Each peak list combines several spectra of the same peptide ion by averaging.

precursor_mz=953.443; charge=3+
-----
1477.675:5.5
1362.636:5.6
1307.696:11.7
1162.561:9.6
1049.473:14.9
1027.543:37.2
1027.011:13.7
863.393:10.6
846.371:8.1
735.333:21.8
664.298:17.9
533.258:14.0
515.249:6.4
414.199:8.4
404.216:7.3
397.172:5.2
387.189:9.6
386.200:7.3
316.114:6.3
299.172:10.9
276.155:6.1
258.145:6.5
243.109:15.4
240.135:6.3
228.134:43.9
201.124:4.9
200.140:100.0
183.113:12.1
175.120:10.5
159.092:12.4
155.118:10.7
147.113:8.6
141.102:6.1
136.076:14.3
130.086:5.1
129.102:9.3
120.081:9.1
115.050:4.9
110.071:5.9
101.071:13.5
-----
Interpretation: M[Oxidation]LKREMNIADYDAELWQAMEQEK
Match confidence: 0.65
Next best: MLKREM[Oxidation]NIADYDAELWQAMEQEK (0.35)
Peak assignments (best match): {"101.07": "Imm-Q", "129.10": "y1-H2O", "130.09": "y1-NH3", "136.08": "Imm-Y", "147.11": "y1", "159.09": "Imm-W", "258.15": "y2-H2O", "276.16": "y2", "299.17": "int. NIA", "316.11": "int. DAE", "386.20": "y3-H2O", "387.19": "y3-NH3", "404.22": "y3", "414.20": "int. NIAD", "515.25": "y4-H2O", "533.26": "y4", "664.30": "y5", "735.33": "y6", "846.37": "y7-NH3", "863.39": "y7", "1049.47": "y8", "1162.56": "y9", "1362.64": "y11", "1477.68": "y12"}

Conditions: The analysed material came from Escherichia coli. Fragmented by HCD.